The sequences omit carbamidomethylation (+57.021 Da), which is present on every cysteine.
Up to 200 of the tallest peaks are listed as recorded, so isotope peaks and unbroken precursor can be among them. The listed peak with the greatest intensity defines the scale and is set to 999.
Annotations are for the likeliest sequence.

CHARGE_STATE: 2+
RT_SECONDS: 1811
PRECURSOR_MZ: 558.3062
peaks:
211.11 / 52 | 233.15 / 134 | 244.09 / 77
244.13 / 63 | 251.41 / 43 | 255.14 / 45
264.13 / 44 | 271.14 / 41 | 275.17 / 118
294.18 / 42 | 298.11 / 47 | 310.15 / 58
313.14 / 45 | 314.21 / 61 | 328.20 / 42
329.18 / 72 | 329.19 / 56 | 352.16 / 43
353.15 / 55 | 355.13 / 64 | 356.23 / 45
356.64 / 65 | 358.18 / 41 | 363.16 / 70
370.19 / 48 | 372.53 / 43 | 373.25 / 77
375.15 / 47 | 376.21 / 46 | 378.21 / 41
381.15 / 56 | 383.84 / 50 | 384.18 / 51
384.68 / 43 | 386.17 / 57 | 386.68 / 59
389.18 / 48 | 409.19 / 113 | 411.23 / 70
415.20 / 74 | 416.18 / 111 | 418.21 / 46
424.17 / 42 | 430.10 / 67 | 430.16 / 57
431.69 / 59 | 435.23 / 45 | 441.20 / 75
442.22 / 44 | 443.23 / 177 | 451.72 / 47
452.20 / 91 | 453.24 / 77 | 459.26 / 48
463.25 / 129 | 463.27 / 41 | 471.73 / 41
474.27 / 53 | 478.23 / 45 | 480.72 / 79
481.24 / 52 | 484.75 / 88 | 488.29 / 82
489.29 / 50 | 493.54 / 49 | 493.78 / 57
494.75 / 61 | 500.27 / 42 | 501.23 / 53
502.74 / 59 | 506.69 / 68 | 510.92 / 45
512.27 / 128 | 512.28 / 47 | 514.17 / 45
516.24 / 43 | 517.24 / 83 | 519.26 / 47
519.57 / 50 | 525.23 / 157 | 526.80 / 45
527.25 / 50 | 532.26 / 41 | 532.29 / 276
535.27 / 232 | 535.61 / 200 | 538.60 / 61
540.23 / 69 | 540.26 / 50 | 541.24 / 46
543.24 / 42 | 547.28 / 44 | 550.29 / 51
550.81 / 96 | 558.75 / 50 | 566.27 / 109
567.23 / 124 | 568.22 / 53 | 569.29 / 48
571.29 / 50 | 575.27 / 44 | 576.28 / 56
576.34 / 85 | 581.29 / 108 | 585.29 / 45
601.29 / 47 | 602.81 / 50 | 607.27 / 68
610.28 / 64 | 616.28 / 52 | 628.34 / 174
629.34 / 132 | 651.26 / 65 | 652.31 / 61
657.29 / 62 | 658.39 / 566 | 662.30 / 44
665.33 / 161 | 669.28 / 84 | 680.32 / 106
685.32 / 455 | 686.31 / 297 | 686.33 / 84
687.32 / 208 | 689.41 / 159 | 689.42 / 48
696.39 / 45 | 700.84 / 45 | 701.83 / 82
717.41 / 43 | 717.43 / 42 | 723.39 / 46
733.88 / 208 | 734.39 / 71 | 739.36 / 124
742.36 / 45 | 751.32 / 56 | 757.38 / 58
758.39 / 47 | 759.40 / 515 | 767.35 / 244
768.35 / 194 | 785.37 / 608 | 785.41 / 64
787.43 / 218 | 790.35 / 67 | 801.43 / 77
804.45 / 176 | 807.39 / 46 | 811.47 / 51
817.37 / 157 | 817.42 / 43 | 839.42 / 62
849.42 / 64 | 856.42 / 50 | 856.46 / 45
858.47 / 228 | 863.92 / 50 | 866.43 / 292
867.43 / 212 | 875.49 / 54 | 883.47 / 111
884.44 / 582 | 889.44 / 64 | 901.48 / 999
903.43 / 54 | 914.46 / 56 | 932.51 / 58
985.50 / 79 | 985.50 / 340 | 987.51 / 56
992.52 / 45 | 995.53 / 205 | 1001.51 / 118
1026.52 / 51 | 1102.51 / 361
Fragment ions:
y3: 373.25
y4: 488.29
y6: 658.39
y7: 787.43
y8: 901.48
b3: 329.19
b6: 628.34
y3-17: 356.23
y8-18: 883.47
y8-17: 884.44
b4-17: 441.20
b5-17: 540.26
y4 13C: 489.29
b6 13C: 629.34
Best hit: TINEVADVVR (prob. 99%)
Precursor error: -0.3 ppm; Taxon: Caulobacter vibrioides; Residues the ladder does not order: T1-I2, V5-A6, V8-R10
Probably mixed in: AHDGWLHVDAVQAAGK [z=3] - y3 275.17, b4 381.15, y5 474.27, b5 567.23, b6 680.32, y8 759.40, y9 858.47, y10 995.53, b10 1102.51

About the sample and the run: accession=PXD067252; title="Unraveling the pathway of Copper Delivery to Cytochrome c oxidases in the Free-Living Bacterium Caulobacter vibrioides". Material from Caulobacter vibrioides NA1000 was analysed. Recorded for this sample: strain: NA1000; material: whole cells. The peptides result from digestion with trypsin. Instrument | timsTOF Pro.